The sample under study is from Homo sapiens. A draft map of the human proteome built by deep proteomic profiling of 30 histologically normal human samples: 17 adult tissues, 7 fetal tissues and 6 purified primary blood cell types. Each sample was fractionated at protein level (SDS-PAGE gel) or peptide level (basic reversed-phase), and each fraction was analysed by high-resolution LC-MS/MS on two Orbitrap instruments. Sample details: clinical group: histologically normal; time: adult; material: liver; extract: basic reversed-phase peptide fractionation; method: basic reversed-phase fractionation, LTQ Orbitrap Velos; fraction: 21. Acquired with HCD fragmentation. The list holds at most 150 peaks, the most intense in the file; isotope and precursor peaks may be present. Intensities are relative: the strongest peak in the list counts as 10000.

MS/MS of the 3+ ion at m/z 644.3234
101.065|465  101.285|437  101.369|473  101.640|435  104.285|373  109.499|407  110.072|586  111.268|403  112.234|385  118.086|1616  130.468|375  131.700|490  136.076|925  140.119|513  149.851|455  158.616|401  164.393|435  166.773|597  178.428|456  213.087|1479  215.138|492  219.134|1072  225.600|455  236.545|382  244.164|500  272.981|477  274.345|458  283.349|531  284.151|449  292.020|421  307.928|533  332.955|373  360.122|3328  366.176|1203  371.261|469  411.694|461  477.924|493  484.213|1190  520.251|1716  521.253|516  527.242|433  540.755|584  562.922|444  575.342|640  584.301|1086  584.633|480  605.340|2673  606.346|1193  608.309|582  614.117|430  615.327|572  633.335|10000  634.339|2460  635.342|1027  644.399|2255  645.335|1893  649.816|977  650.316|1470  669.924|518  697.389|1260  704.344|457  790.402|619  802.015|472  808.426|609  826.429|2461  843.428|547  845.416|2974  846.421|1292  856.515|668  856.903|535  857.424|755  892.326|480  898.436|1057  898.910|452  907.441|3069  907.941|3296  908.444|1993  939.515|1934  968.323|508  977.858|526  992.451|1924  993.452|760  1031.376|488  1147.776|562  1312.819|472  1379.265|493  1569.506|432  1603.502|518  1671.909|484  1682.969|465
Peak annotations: 118.09 y1 +V | 219.13 y2 +T | 584.30 y5 +DHL | 697.39 y6 +L | 826.43 y7 +E | 939.52 y8 +L | 649.82 y11++ +PDM(ox) | 520.25 b4 | 633.34 b5 +I | 845.42 b7 +PD | 992.45 b8 +M(ox) | 907.44 b15++ | 808.43 y7-H2O | 615.33 b5-H2O | 898.44 b15-H2O++ | 605.34 a5 | 213.09 int(PD) | 215.14 int(LT) | 360.12 int(PDM(ox)) | 366.18 int(LDH) | 110.07 imm. H | 521.25 b4 13C | 606.35 a5 13C | 634.34 b5 13C | 635.34 b5 13C2 | 650.32 y11++ 13C | 846.42 b7 13C | 907.94 b15++ 13C | 908.44 b15++ 13C2 | 993.45 b8 13C
Candidates:
1. RFESIPDM(ox)LELDHLTV | 99%
Formula: C85H135N21O28S
Calculated monoisotopic mass: 1929.9506 Da
Precursor error: -1.2 ppm
Bonds covered: 9 of 15
Species: Homo sapiens
Neutral mass: 1929.948 Da